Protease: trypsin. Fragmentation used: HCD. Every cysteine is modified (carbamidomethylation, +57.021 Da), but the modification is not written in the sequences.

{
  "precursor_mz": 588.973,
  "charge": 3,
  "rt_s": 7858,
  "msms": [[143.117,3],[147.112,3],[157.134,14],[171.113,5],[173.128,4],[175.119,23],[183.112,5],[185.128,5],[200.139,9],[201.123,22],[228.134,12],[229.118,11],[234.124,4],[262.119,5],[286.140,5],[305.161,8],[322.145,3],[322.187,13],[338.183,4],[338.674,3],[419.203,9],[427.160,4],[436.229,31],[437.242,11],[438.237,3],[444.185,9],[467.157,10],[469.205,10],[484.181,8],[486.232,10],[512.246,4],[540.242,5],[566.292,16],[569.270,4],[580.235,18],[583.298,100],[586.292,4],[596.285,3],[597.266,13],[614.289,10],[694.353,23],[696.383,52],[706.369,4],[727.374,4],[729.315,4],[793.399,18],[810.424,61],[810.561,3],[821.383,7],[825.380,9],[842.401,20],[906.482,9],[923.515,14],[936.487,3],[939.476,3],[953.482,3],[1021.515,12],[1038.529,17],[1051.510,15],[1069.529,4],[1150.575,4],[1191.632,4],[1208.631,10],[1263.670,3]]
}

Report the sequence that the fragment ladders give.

Neutral precursor mass: 1763.897 Da, from m/z 588.973 at charge 3+.

Stepping through the y ions from the C-terminus, beginning from water plus a proton (19.018):
y1 175.119: +156.101 = R
y2 322.187: +147.068 = F
y3 436.229: +114.042 = N
y4 583.298: +147.069 = F
y5 696.383: +113.085 = L/I
y6 810.424: +114.041 = N
y7 923.515: +113.091 = L/I
y8 1038.529: +115.014 = D
y10 1208.631: +170.102 = a gap that fits A + V, or G + L/I (order open)
From the last y ion to the whole peptide (MH+): 556.27 = residues left unassigned

b ladder, read from the N-terminal end, beginning with a proton (1.007):
b2 201.123: +200.116 = a gap that fits L/I + S, or T + V (order open)
b 486.232: +285.109 = residues left unassigned
b 614.289: +128.057 = a gap that fits Q, or A + G (order open)
b 727.374: +113.085 = L/I
b 842.401: +115.027 = D
b 1069.529: +227.128 = a gap that fits A + R, or L/I + N, or Q + V (order open)

Between the cleavages of b 486.232 and y 1208.631, by the precursor mass: 71.05 = A
Between the cleavages of b 614.289 and y 1208.631, by the precursor mass: 57.01 = G

These steps get as far as [gap 200.116][gap 285.109]AGLDLNLFNFR, leaving the gaps open. Each L may be isoleucine.

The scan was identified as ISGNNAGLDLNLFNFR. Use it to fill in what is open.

The gap of 200.116 is IS, calculated 200.116.
The gap of 285.109 is GNN, calculated 285.107.
Calculated mass 1763.895 Da; observed 1763.897 Da.

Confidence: 99%
Annotation:
internal-GL-CO: 143.117
internal-GL: 171.113
a2: 173.128
y1: 175.119
b2-H2O: 183.112
internal-LN-CO: 200.139
b2: 201.123
internal-LN: 228.134
internal-LD: 229.118
internal-FN-CO: 234.124
internal-FN: 262.119
internal-GLD: 286.140
y2-NH3: 305.161
y2: 322.187
y3-NH3: 419.203
y3: 436.229
b5-NH3: 469.205
b5: 486.232
b6-NH3: 540.242
y4: 583.298
a7: 586.292
b7-NH3: 597.266
b7: 614.289
y5: 696.383
b8: 727.374
y6-NH3: 793.399
y6: 810.424
b9-NH3: 825.380
b9: 842.401
y7-NH3: 906.482
y7: 923.515
y8-NH3: 1021.515
y8: 1038.529
b11-H2O: 1051.510
b11: 1069.529
y10: 1208.631